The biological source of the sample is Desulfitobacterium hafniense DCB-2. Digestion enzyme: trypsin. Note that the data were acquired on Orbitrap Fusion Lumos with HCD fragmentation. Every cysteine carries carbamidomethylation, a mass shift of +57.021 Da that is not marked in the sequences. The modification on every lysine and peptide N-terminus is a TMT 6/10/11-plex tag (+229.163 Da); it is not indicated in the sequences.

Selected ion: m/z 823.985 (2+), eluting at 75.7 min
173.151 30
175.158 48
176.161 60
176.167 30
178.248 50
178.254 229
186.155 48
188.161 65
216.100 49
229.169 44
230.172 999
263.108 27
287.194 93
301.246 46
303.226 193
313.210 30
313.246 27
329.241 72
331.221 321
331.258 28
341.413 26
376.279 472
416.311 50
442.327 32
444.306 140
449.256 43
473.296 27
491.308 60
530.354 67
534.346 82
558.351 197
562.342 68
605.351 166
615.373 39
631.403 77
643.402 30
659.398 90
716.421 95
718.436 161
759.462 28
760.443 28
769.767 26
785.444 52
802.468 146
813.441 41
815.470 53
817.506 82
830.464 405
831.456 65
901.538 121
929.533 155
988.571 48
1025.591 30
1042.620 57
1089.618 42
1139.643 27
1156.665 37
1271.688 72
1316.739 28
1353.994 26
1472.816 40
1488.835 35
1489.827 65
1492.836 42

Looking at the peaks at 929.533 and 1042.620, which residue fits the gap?
That is a gap of 113.087, so it matches leucine or isoleucine (L/I) (residue mass 113.084).

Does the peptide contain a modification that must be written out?
No, there is none to report.

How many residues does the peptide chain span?
It contains 11 residues.

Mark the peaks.
376.279 is y1 +K | 491.308 is y2 +D | 605.351 is y3 +N | 718.436 is y4 +I | 817.506 is y5 +V | 988.571 is y7 +GN | 1089.618 is y8 +T | 1316.739 is y10 +LN | 331.221 is b1 +T | 444.306 is b2 +L | 558.351 is b3 +N | 659.398 is b4 +T | 716.421 is b5 +G | 830.464 is b6 +N | 929.533 is b7 +V | 1042.620 is b8 +I | 1156.665 is b9 +N | 1271.688 is b10 +D | 473.296 is y2-H2O | 813.441 is b6-NH3 | 1025.591 is b8-NH3 | 1139.643 is b9-NH3 | 303.226 is a1 | 416.311 is a2 | 530.354 is a3 | 631.403 is a4 | 802.468 is a6 | 901.538 is a7 | 815.470 is prec-NH3(2+) | 216.100 is internal NT | 230.172 is whole tag

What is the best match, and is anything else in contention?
{"TLNTGNVINDK": "firm, 99%"}

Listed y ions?
y1, y2, y3, y4, y5, y7, y8 and y10.

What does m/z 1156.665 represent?
The identity of the m/z 1156.665 peak is b9: the first 9 residues (TLNTGNVIN), charge 1+.

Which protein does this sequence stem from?
Cupin 2 conserved barrel domain protein (Dhaf_4683, B8FXS9), residues 106 to 116.

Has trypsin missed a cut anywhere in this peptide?
None were missed.